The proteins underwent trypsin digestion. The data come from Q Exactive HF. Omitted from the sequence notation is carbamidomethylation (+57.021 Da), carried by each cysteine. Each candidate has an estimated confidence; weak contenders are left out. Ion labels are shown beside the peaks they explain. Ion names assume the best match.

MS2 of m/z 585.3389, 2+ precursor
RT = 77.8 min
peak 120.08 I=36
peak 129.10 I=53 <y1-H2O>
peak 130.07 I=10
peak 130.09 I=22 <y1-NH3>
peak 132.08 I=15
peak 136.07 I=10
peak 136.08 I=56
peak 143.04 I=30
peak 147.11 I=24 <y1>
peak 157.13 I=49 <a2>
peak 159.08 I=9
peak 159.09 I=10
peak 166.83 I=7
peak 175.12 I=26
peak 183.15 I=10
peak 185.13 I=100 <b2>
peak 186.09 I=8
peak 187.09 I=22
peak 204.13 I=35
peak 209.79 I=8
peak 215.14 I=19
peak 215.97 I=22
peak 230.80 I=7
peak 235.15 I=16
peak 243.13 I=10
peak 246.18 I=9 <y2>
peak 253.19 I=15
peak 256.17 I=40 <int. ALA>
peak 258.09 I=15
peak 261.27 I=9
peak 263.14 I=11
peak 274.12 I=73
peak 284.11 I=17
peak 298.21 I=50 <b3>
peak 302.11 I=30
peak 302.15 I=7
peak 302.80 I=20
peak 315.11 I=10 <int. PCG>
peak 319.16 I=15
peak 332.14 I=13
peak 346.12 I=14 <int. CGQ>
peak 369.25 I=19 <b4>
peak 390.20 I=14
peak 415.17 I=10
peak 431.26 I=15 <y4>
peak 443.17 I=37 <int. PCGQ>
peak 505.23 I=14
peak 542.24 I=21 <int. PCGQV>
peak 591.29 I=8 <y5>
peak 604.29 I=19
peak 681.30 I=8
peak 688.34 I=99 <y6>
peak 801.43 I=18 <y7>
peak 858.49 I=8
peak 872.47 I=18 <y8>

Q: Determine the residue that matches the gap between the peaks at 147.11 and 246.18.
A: A residue mass of 99.07, that of valine (V), matches the observed gap of 99.07.

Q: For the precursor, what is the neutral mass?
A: Neutral mass = 2 × (m/z − 1.00728) = 1168.663 Da.

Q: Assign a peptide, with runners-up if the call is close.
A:
#1 IALALPCGQVK	99%
Apparently also in the isolation window: DWYVVDADGK (2+), giving y2 204.13, b2 302.11, y3 319.16, y4 390.20, y5 505.23, y6 604.29